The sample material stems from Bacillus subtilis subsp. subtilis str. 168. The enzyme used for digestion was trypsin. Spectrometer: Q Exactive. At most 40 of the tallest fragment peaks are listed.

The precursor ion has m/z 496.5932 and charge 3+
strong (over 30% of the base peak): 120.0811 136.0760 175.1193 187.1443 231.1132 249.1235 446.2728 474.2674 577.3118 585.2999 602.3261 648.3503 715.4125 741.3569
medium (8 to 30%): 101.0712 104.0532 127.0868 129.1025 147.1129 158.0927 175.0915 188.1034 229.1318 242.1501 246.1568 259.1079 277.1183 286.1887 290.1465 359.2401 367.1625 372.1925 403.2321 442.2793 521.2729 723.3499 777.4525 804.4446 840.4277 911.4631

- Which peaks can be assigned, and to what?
  * 175.1193 = y1 +R
* 246.1568 = y2 +A
* 359.2401 = y3 +L
* 446.2728 = y4 +S
* 577.3118 = y5 +M
* 648.3503 = y6 +A
* 804.4446 = y8 +GV
* 521.2729 = b5
* 741.3569 = b7 +YG
* 840.4277 = b8 +V
* 911.4631 = b9 +A
* 158.0927 = y1-NH3
* 229.1318 = y2-NH3
* 120.0811 = b3-H2O++
* 723.3499 = b7-H2O
* 104.0532 = imm. M
* 136.0760 = imm. Y

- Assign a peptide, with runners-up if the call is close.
  KGATYYGVAMSLAR
Chance of being right: 0.99

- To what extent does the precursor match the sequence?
  Against the calculated m/z of 496.5940, the error is -1.7 ppm.

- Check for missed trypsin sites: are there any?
  1 missed, following K1.